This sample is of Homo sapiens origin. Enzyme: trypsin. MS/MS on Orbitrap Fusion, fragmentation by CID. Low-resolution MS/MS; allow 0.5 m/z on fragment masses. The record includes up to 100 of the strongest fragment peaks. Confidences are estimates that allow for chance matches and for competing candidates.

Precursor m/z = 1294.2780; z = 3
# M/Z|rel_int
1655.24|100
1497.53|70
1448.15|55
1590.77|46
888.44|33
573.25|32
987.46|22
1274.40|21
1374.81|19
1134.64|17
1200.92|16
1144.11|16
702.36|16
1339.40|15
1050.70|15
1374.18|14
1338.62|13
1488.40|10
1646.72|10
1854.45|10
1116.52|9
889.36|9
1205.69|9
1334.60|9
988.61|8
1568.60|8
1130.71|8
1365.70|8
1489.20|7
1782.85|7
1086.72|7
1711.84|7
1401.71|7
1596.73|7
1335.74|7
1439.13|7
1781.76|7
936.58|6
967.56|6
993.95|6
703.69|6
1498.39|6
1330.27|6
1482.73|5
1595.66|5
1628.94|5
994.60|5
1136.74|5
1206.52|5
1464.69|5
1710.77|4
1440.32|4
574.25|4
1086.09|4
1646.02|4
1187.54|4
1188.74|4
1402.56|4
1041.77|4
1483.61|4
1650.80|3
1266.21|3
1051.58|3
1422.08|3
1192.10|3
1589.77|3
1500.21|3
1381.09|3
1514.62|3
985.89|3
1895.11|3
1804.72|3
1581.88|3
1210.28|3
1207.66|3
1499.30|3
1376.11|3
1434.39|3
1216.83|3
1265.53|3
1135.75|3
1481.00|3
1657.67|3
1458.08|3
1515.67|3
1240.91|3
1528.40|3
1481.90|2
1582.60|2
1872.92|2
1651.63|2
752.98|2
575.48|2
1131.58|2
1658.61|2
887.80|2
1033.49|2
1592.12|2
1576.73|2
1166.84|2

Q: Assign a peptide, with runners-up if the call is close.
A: (+229.16)-HAQGGTWYGVDINNEDIADNFEAFVWEPAMVR - 0.99

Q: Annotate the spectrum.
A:
573.25	y5
702.36	y6 +E
888.44	y7 +W
987.46	y8 +V
1134.64	y9 +F
1205.69	y10 +A
1334.60	y11 +E
1595.66	y13 +NF
1710.77	y14 +D
1781.76	y15 +A
1376.11	y24^2
967.56	b7
1130.71	b8 +Y
1187.54	b9 +G
1401.71	b11 +VD
1628.94	b13 +IN
993.95	b16^2 +NED
1050.70	b17^2 +I
1086.09	b18^2 +A
1200.92	b20^2 +DN
1274.40	b21^2 +F
1374.18	b23^2 +EA
1448.15	b24^2 +F
1497.53	b25^2 +V
1655.24	b27^2 +WE
1116.52	y9-18
1464.69	y12-17
1488.40	b25-18^2
1338.62	b22^2 or y23-18^2
574.25	y5 isotope
889.36	y7 isotope
988.61	y8 isotope
1131.58	b8 isotope
1135.75	y9 isotope
1206.52	y10 isotope
1335.74	y11 isotope
1402.56	b11 isotope
1782.85	y15 isotope

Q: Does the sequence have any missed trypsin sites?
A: Missed sites: 0.

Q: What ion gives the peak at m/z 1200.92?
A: The peak at m/z 1200.92 is assigned to b20^2, which represents the first 20 residues (HAQGGTWYGVDINNEDIADN), charge 2+.